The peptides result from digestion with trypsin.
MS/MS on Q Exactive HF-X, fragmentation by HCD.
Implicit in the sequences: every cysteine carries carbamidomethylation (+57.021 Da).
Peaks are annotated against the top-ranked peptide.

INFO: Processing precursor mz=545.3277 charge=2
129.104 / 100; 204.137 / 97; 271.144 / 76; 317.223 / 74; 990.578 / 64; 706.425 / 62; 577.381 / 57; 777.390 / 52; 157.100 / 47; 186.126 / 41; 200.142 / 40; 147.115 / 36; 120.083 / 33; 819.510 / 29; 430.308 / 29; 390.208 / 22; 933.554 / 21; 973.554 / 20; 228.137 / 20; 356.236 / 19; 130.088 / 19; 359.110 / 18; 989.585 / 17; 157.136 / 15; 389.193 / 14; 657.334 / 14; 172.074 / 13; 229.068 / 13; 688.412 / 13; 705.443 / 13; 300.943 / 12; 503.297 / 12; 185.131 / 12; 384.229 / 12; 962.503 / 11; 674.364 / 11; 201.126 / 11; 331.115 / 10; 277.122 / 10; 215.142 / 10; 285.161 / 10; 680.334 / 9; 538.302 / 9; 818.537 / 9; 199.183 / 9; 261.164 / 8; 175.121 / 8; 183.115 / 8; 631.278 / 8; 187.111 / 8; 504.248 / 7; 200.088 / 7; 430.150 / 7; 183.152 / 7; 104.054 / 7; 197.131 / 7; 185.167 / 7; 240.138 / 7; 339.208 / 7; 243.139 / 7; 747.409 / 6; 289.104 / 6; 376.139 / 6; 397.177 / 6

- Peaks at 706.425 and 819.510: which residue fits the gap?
  Peak-to-peak difference 113.085; matches leucine or isoleucine (L/I), residue mass 113.084.

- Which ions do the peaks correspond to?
  120.083 is Imm-F, 129.104 is a2, 130.088 is y1-17, 147.115 is y1, 157.100 is b2, 172.074 is internal-GN, 186.126 is y2-18, 187.111 is y2-17, 200.142 is internal-NL-28, 204.137 is y2, 215.142 is internal-LQ(deam)-28, 228.137 is internal-NL, 243.139 is internal-LQ(deam), 261.164 is internal-FI, 271.144 is b3, 277.122 is internal-Q(deam)F, 285.161 is internal-GNL, 317.223 is y3, 356.236 is a4, 384.229 is b4, 390.208 is internal-LQ(deam)F, 430.308 is y4, 503.297 is internal-LQ(deam)FI, 577.381 is y5, 706.425 is y6, 819.510 is y7, 933.554 is y8, 973.554 is y9-17, 990.578 is y9

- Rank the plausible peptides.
  VGNLQ(deam)FIIGK
Conf.: 99%